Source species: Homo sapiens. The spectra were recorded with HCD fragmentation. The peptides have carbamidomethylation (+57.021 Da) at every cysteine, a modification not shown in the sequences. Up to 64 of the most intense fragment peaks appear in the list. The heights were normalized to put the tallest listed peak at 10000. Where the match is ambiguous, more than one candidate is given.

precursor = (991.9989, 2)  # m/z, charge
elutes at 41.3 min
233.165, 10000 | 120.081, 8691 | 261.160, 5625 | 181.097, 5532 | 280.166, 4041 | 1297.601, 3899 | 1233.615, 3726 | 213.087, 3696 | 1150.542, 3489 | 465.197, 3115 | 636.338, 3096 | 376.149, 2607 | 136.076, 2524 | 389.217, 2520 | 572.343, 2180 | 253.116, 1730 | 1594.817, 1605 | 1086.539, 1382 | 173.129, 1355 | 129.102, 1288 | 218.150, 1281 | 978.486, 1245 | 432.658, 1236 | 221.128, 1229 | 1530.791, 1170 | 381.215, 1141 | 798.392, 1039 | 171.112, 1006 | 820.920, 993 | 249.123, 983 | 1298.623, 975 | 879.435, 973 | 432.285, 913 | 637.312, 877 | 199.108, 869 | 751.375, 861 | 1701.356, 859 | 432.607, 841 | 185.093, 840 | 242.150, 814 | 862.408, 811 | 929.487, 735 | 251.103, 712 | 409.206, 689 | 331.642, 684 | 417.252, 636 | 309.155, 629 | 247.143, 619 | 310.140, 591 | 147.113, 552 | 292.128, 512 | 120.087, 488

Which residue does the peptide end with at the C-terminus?
Lysine [K].

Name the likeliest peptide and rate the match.
FIQPTVFGDVQDGM[Oxidation]TIAK
Confidence: very strong

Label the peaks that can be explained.
120.08 [imm. F]; 129.10 [y1-H2O]; 147.11 [y1]; 171.11 [internal PT-CO]; 181.10 [internal PT-H2O]; 199.11 [internal PT]; 218.15 [y2]; 233.17 [a2]; 242.15 [internal IQ]; 247.14 [internal VF]; 261.16 [b2]; 389.22 [b3]; 432.29 [y4]; 572.34 [y6-CH4SO]; 636.34 [y6]; 751.38 [y7]; 862.41 [y8-NH3]; 879.44 [y8]; 978.49 [y9]; 1086.54 [y11-CH4SO]; 1150.54 [y11]; 1233.62 [y12-CH4SO]; 1297.60 [y12]; 1530.79 [y15-CH4SO]

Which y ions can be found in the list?
y1, y2, y4, y6, y7, y8, y9, y11 and y12.

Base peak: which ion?
The peak at m/z 233.165 is a2: the first 2 residues (FI), charge 1+, minus CO.

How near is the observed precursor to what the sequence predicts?
By calculation the m/z is 991.9982, which means an error of +0.7 ppm.

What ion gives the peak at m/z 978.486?
That peak, m/z 978.486, is y9: the last 9 residues (VQDGMTIAK), charge 1+.